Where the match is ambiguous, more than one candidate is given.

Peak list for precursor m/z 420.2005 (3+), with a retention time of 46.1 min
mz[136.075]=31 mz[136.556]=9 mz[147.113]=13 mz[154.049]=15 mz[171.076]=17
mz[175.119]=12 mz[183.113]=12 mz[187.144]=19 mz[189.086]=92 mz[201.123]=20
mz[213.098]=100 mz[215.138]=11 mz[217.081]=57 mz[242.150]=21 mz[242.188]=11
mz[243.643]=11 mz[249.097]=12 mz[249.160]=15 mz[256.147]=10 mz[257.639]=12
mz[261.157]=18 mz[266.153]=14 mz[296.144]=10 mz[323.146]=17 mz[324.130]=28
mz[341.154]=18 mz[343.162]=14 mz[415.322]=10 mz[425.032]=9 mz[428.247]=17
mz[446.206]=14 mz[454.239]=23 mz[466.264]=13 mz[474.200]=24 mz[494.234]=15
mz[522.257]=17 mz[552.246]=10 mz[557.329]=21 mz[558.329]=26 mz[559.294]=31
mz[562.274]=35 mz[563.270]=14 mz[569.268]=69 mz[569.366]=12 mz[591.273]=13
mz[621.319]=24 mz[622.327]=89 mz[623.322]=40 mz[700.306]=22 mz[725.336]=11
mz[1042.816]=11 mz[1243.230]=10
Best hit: LKGEMMDLQHG (very strong, 99%)
Modified residues: none; Error: -3.9 ppm; Bond coverage: 7 of 10; Precursor neutral mass: 1257.580 Da; Cleavage: one end was not made by the enzyme; Stretches of unproven order: L1-K2, G3-E4, H10-G11
Peak labels: y2 at 213.098, b2 at 242.188, y3-18 at 323.146, y3-17 at 324.130, y3 at 341.154, b4 at 428.247, internal-KGEM at 446.206, y4 at 454.239, internal-DLQH at 494.234, y5-17 at 552.246, b5 at 559.294, y5 at 569.268, y6 at 700.306

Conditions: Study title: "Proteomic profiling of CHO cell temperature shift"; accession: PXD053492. In terms of species, the sample is from Cricetulus griseus. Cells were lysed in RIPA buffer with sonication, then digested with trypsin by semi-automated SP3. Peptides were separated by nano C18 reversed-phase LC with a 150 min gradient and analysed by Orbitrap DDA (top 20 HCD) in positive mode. The sample: strain: CHO-K1 (monoclonal antibody producing); material: cells; medium: SFM-II; treatment: temperature shift to 31 °C. Protease: trypsin. Spectra from Orbitrap Eclipse, fragmentation method HCD.